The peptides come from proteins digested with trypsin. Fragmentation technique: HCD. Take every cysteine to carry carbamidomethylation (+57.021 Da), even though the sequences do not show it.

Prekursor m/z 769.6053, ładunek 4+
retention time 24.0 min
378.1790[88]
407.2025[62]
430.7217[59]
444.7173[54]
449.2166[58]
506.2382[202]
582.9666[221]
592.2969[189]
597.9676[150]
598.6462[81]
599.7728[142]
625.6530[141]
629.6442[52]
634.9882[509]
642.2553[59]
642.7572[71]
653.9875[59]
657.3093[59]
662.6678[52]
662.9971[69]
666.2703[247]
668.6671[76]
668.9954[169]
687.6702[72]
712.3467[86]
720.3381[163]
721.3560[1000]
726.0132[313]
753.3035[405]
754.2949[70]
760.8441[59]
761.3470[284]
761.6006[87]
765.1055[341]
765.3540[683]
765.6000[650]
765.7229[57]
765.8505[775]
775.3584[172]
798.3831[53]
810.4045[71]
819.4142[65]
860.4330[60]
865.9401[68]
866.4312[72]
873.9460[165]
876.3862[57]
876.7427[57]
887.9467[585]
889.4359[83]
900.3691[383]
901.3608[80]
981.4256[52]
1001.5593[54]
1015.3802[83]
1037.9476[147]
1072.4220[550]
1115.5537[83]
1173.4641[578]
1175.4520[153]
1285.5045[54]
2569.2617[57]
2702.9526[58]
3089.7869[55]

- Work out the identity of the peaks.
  {"378.1790": "y3", "407.2025": "b3", "444.7173": "b8++", "449.2166": "y4", "506.2382": "y5", "592.2969": "b15+++", "634.9882": "b16+++", "642.2553": "y12-H2O++", "642.7572": "y12-NH3++", "666.2703": "y6", "668.6671": "b17+++", "668.9954": "b17+++ isotope", "687.6702": "b18+++", "726.0132": "b19+++", "753.3035": "y7", "765.1055": "precursor-H2O++++", "765.3540": "precursor-NH3++++", "765.6000": "precursor-NH3++++ isotope", "765.8505": "precursor-NH3++++ 2nd isotope", "775.3584": "b7", "810.4045": "b14-H2O++", "819.4142": "b14++", "876.3862": "b23+++", "887.9467": "b15++", "900.3691": "y8", "1015.3802": "y9", "1037.9476": "y18++", "1072.4220": "y10", "1115.5537": "b10", "1173.4641": "y11"}

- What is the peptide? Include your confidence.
  SYRHSGSLINHRQTHQTGDFSCGACAK [99%]